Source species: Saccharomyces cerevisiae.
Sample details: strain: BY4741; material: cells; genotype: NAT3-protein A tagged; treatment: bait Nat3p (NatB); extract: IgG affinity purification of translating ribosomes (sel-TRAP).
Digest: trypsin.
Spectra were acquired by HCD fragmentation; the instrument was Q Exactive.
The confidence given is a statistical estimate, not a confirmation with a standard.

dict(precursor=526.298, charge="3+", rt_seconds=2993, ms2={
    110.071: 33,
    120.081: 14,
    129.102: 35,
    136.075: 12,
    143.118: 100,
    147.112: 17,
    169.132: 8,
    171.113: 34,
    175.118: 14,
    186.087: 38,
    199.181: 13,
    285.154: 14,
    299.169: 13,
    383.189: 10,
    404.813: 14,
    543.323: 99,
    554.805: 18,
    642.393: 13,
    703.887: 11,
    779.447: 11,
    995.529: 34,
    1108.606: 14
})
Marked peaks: y1+ +R 175.118, y5+ 543.323, y6+ +V 642.393, y7+ +H 779.447, y9+ +SE 995.529, y10+ +I 1108.606, y10++ 554.805, y13++ +NAI 703.887, b2+ +GL 171.113, b3+ +N 285.154, a2+ 143.118, NA internal 186.087, LNA internal 299.169, H immonium 110.071
Possible identities:
- GLNAIISEHVPSAIR (99%)
Modified residues: none
Chemical formula: C69H117N21O21
Explained intensity: 78%
Bonds covered: 8 of 14
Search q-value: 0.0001
From protein: Flap endonuclease 1 (RAD27, P26793)
Location: 5-19
Species: Saccharomyces cerevisiae
Measured neutral mass: 1575.872 Da
Residues whose order the peaks leave open: G1-L2, A4-I5, S7-E8, P11-I14